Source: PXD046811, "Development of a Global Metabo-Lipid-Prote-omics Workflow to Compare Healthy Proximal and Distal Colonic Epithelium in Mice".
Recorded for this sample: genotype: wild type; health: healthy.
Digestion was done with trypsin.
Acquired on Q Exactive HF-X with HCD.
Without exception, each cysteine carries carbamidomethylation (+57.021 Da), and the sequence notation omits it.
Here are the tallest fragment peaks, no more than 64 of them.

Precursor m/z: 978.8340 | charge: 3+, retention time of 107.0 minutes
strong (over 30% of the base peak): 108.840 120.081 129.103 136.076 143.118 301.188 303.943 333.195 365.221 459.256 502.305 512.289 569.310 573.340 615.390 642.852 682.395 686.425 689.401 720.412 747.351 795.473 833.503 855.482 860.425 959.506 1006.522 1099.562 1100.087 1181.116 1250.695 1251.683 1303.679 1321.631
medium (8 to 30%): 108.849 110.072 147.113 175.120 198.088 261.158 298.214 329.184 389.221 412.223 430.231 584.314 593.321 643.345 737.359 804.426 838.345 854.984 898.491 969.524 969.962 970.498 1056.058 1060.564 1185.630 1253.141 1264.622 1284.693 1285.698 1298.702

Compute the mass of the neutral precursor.
2933.480 Da, obtained as 3 × (m/z − 1.00728).

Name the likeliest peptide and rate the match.
ASGITGSYSVSESPLFTPVHLN[Deamidated]SGLVWK
Assignment confidence: very strong, 98%

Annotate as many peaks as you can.
H immonium = 110.072 | F immonium = 120.081 | y1-H2O = 129.103 | Y immonium = 136.076 | y1 = 147.113 | b3-H2O = 198.088 | a4 = 301.188 | b4 = 329.184 | y2 = 333.195 | b5-H2O = 412.223 | b5 = 430.231 | y8++ = 459.256 | y6 = 689.401 | b8 = 737.359 | y7 = 804.426 | y15++ = 854.984 | y15++ isotope = 855.482 | y16++ = 898.491 | y18++ = 1006.522 | y19++ = 1056.058 | y20++ = 1099.562 | y21++ = 1181.116 | y11 = 1250.695 | y23++ = 1253.141 | y24++ = 1303.679

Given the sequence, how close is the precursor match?
Calc. m/z 978.8343, error -0.3 ppm.

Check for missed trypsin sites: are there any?
No missed sites.

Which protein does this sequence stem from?
Mitotic interactor and substrate of PLK1 (Misp, Q9D279), residues 560 to 587.